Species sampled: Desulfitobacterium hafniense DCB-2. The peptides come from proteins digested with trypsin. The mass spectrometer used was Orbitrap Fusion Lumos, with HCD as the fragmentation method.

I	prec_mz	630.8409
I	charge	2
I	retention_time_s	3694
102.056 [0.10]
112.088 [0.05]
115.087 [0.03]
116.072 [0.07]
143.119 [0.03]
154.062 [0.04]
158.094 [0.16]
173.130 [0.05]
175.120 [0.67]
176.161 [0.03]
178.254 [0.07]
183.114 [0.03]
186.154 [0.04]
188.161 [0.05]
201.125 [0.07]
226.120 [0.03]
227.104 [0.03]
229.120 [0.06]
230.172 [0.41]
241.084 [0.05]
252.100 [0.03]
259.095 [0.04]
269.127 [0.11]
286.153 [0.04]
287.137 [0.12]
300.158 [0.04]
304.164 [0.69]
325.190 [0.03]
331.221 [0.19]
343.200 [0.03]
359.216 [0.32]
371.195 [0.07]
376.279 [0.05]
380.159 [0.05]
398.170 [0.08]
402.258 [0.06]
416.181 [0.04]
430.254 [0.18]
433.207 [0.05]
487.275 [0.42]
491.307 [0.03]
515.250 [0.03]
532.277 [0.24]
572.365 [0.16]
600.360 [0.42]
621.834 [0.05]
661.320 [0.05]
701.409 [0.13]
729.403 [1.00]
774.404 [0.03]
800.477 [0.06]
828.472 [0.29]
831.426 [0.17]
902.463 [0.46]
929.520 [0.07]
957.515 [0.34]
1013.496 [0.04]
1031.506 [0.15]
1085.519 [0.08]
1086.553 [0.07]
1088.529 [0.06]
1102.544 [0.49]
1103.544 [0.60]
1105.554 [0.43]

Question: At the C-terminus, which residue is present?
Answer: Arginine, written R.

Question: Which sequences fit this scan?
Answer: [TMT6plex]-EAGIEVEER, 99%

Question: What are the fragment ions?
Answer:
102.056 imm. E
112.088 imm. R-NH3
158.094 y1-NH3
175.120 y1
201.125 EV-CO internal
229.120 EV internal
230.172 cleaved tag
241.084 EE-H2O internal
259.095 EE internal
286.153 y2-H2O
287.137 y2-NH3
300.158 GIE internal
304.164 y2
331.221 a1
359.216 b1
371.195 AGIE internal
402.258 a2
416.181 y3-NH3
430.254 b2
433.207 y3
487.275 b3
515.250 y4-NH3
532.277 y4
572.365 a4
600.360 b4
621.834 prec-H2O++
661.320 y5
701.409 a5
729.403 b5
774.404 y6
800.477 a6
828.472 b6
831.426 y7
902.463 y8
929.520 a7
957.515 b7
1086.553 b8

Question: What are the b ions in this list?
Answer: b1, b2, b3, b4, b5, b6, b7 and b8.

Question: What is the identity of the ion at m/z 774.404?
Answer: The m/z 774.404 peak is y6, meaning the last 6 residues (IEVEER), charge 1+.